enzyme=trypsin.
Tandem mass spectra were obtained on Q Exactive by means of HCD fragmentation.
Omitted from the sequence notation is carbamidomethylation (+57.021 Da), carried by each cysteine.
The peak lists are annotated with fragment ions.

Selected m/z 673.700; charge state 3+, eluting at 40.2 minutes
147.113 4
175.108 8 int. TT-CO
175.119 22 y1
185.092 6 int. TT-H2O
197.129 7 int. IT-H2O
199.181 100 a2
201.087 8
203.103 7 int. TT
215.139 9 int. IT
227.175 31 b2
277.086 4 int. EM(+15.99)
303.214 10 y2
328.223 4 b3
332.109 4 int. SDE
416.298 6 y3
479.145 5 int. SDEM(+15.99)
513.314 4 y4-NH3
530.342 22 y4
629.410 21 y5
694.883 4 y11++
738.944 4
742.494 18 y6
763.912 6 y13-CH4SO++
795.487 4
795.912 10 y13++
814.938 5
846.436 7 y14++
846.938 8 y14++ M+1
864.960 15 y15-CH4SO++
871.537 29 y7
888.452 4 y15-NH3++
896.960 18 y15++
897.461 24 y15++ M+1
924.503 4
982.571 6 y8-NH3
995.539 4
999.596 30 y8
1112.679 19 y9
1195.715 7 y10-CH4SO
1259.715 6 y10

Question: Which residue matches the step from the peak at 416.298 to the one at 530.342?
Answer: For a gap of 114.044, the match is asparagine (N), with residue mass 114.043.

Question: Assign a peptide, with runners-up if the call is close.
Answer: IITTSDEM(+15.99)LQELVNLKR (prob. 95%)

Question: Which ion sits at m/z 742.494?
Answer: The peak at m/z 742.494 comes from y6, that is, the last 6 residues (LVNLKR), charge 1+.

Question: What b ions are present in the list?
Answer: b2 and b3.

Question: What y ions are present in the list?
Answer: y1, y2, y3, y4, y5, y6, y7, y8, y9, y10, y11, y13, y14 and y15.

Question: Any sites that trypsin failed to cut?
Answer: Missed after K16; count 1.